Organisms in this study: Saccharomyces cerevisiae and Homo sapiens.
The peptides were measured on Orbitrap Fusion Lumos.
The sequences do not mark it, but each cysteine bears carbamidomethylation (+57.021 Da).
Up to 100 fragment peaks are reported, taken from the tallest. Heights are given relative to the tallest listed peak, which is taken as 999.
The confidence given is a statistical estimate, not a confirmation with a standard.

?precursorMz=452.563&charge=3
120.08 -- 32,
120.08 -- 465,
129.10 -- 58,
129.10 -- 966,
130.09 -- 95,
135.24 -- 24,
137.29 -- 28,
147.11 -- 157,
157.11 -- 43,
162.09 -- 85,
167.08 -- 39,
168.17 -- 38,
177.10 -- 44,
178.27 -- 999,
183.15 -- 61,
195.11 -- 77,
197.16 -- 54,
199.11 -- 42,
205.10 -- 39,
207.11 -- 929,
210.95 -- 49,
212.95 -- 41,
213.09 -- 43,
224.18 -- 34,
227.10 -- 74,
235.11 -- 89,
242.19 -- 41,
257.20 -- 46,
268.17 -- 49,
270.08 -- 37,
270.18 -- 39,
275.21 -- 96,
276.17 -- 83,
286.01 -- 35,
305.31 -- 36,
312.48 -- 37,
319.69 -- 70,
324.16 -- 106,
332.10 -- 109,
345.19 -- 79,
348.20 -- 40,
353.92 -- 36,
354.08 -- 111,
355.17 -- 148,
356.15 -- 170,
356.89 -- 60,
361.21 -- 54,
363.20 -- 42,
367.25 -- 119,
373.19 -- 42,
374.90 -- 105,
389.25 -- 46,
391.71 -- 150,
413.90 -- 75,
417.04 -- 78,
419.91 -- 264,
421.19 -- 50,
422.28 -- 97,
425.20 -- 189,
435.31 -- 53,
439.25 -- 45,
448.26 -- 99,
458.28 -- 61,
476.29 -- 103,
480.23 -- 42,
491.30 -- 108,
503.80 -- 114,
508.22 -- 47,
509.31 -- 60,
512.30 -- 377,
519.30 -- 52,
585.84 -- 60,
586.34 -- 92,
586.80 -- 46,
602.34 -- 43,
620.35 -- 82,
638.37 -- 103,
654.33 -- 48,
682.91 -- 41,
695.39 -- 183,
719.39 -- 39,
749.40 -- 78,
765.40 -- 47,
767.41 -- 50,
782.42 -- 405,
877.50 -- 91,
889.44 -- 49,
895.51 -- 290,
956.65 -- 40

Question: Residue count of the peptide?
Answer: 11 residues.

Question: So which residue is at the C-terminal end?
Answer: K, lysine.

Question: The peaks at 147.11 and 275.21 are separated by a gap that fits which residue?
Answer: That is a gap of 128.10, so it matches lysine (K) (residue mass 128.09).

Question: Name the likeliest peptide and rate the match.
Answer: SFKLSGFS[Phospho]FKK
How sure: 98%

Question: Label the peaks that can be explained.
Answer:
m/z 147.11: y1
m/z 275.21: y2
m/z 422.28: y3
m/z 235.11: b2
m/z 363.20: b3
m/z 476.29: b4
m/z 620.35: b6
m/z 767.41: b7
m/z 129.10: y1-H2O
m/z 130.09: y1-NH3
m/z 257.20: y2-H2O
m/z 491.30: y4-H3PO4
m/z 638.37: y5-H3PO4
m/z 319.69: y5-H3PO4(2+)
m/z 695.39: y6-H3PO4
m/z 348.20: y6-H3PO4(2+)
m/z 782.42: y7-H3PO4
m/z 391.71: y7-H3PO4(2+)
m/z 895.51: y8-H3PO4
m/z 448.26: y8-H3PO4(2+)
m/z 512.30: y9-H3PO4(2+)
m/z 585.84: y10-H3PO4(2+)
m/z 345.19: b3-H2O
m/z 458.28: b4-H2O
m/z 602.34: b6-H2O
m/z 749.40: b7-H2O
m/z 207.11: a2
m/z 419.91: precursor-H3PO4(3+)
m/z 177.10: int(GF-CO)
m/z 205.10: int(GF)
m/z 242.19: int(KL)
m/z 276.17: int(FK)
m/z 389.25: int(FKL)
m/z 120.08: imm F

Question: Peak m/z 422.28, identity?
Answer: The peak at m/z 422.28 is assigned to y3, which represents the last 3 residues (FKK), charge 1+.

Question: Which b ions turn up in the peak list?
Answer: b2, b3, b4, b6 and b7.